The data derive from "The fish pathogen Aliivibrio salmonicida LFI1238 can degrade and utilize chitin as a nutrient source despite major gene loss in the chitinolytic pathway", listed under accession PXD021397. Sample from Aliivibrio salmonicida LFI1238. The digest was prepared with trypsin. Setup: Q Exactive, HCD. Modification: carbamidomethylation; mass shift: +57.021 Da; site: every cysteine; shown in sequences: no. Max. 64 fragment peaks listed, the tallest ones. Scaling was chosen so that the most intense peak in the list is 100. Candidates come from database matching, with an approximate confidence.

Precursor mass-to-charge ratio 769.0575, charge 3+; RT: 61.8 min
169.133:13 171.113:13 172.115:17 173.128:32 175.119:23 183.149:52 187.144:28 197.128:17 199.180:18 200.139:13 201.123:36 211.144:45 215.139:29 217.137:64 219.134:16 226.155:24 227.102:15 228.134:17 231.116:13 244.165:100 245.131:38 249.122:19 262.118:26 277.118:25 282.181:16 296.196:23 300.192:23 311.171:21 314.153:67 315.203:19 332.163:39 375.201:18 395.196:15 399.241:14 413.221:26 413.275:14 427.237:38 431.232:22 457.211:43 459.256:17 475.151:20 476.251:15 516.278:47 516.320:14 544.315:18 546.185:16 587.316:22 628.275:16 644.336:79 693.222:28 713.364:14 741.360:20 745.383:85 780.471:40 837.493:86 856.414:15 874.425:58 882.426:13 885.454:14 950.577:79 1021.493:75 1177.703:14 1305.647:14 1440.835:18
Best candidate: MLSIVPLMN[+0.9840]GGGLFETGAGGSAPK
Posterior probability: 0.90
Modified residues: deamidation on N9
Calculated monoisotopic mass: 2304.1494 Da
Precursor error: +0.6 ppm
Intensity explained: 63%
Cleavages seen: 13 of 23
Protein match: Isocitrate dehydrogenase [NADP] (icd, B6EIM0)
Protein positions: 567-590
Taxon: Aliivibrio salmonicida
Order not shown by the fragments: M1-L2, I4-V5, P6-N9, G10-L13, G20-S21, P23-K24
Peaks accounted for: VP-CO internal = 169.133, GL internal = 171.113, LS-CO internal = 173.128, PL-CO internal = 183.149, VP internal = 197.128, LS internal = 201.123, PL internal = 211.144, a2 = 217.137, y2-H2O = 226.155, GGL internal = 228.134, y2 = 244.165, b2 = 245.131, FE-CO internal = 249.122, FE internal = 277.118, SIV-H2O internal = 282.181, SIV internal = 300.192, b3-H2O = 314.153, y3 = 315.203, b3 = 332.163, GGLF internal = 375.201, LSIV internal = 413.275, b4-H2O = 427.237, PLMN[+0.9840] internal = 457.211, y5 = 459.256, y6 = 516.278, a5 = 516.320, b5 = 544.315, y7 = 587.316, y8 = 644.336, y9 = 745.383, y10-H2O = 856.414, y10 = 874.425, y11 = 1021.493, y15 = 1305.647